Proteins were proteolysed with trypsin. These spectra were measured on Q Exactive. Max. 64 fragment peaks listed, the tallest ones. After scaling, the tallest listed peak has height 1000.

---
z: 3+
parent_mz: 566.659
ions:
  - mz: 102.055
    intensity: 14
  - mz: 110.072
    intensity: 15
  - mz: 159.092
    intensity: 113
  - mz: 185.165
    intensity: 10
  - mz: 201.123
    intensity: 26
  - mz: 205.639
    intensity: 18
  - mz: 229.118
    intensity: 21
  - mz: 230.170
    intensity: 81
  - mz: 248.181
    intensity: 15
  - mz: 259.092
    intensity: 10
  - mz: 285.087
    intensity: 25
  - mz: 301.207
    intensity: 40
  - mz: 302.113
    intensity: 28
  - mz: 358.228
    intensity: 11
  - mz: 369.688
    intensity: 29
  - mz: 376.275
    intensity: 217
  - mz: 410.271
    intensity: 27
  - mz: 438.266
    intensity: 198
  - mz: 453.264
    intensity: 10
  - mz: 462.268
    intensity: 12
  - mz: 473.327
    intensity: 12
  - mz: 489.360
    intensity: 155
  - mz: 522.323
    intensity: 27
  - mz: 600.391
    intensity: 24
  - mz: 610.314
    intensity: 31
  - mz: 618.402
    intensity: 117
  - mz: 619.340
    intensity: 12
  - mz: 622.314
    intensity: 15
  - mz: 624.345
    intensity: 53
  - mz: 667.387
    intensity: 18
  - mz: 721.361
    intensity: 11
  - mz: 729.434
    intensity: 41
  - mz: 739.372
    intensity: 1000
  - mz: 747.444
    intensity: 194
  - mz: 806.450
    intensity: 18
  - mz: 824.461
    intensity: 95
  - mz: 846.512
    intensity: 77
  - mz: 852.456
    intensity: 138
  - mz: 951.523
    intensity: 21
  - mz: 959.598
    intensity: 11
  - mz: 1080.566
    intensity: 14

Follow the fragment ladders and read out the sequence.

Charge 3+ and m/z 566.659 put the neutral mass of the precursor at 1696.955 Da.

y fragments, read from the C-terminus, starting with one water and one proton (19.018):
y1 376.275: +357.257 = K(+229.16)
y2 489.360: +113.085 = L/I
y3 618.402: +129.042 = E
y4 747.444: +129.042 = E
y5 846.512: +99.068 = V
y6 959.598: +113.086 = L/I
Beyond the last y ion, up to the whole peptide (MH+): 738.36 = a stretch of undetermined residues

b ions read from the N-terminal end; the starting point is a proton (1.007):
b1 301.207: +300.200 = A with the terminal +229.16
b2 438.266: +137.059 = H
b3 624.345: +186.079 = W
b4 739.372: +115.027 = D
b5 852.456: +113.084 = L/I
b6 951.523: +99.067 = V
b7 1080.566: +129.043 = E
Beyond the last b ion, up to the whole peptide (MH+, less water): 599.39 = a stretch of undetermined residues

The peptide assignment is [+229.1629]-AHWDIVEELK[+229.1629], for which the calculated mass is 1696.955 Da. Caveat: nothing in these steps tells L from I.

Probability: 99%
Ions assigned: 102.055: imm(E); 110.072: imm(H); 159.092: imm(W); 201.123: internal DI-CO; 229.118: internal DI; 230.170: intact tag; 259.092: internal EE; 301.207: b1; 302.113: internal WD; 376.275: y1; 410.271: a2; 438.266: b2; 489.360: y2; 600.391: y3-H2O; 618.402: y3; 624.345: b3; 721.361: b4-H2O; 729.434: y4-H2O; 739.372: b4; 747.444: y4; 824.461: a5; 846.512: y5; 852.456: b5; 951.523: b6; 959.598: y6; 1080.566: b7